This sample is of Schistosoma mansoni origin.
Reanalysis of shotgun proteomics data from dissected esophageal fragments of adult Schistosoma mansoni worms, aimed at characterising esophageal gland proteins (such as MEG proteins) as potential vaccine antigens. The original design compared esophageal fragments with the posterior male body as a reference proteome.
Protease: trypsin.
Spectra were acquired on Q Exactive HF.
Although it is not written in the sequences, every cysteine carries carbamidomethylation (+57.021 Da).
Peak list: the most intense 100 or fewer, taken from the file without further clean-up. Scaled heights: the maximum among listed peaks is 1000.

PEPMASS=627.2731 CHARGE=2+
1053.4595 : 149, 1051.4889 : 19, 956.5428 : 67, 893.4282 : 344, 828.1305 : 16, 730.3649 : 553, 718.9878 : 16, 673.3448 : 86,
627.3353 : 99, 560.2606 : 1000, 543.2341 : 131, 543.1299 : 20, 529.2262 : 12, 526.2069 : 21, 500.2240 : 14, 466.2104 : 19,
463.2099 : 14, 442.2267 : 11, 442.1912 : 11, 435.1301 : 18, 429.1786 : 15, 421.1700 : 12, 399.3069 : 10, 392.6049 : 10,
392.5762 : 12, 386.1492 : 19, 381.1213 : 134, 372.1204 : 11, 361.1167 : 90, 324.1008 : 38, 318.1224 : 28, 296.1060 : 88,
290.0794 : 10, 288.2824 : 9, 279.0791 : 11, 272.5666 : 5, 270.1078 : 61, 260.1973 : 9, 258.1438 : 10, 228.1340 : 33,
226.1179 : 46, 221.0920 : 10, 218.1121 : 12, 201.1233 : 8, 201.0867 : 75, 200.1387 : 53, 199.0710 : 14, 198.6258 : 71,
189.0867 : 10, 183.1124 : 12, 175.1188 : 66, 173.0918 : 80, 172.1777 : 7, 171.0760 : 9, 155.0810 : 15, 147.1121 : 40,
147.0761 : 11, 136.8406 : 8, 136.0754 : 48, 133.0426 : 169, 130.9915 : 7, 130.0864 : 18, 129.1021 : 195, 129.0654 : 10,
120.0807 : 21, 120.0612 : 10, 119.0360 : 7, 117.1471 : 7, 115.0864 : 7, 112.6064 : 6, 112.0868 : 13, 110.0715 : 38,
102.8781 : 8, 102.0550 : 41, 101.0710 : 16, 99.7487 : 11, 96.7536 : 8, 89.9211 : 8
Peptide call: AECYGIPQCR, 99%
PTMs: only the fixed ones
Chemical formula: C51H80N16O17S2
Bonds covered: 7 of 9
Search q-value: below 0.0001
Organism: Schistosoma mansoni
Order taken from the database: A1-E2, Q8-C9
What each peak is: 101.0710 Imm-Q, 102.0550 Imm-E, 112.0868 Imm-R-NH3, 133.0426 Imm-C(cam), 136.0754 Imm-Y, 173.0918 a2, 175.1188 y1, 201.0867 b2, 221.0920 internal YG, 226.1179 internal PQ, 290.0794 internal EC, 296.1060 internal CY-CO, 318.1224 y2-NH3, 324.1008 internal CY, 361.1167 b3, 381.1213 internal CYG, 386.1492 internal PQC, 463.2099 y3, 543.2341 y4-NH3, 560.2606 y4, 673.3448 y5, 730.3649 y6, 893.4282 y7, 1053.4595 y8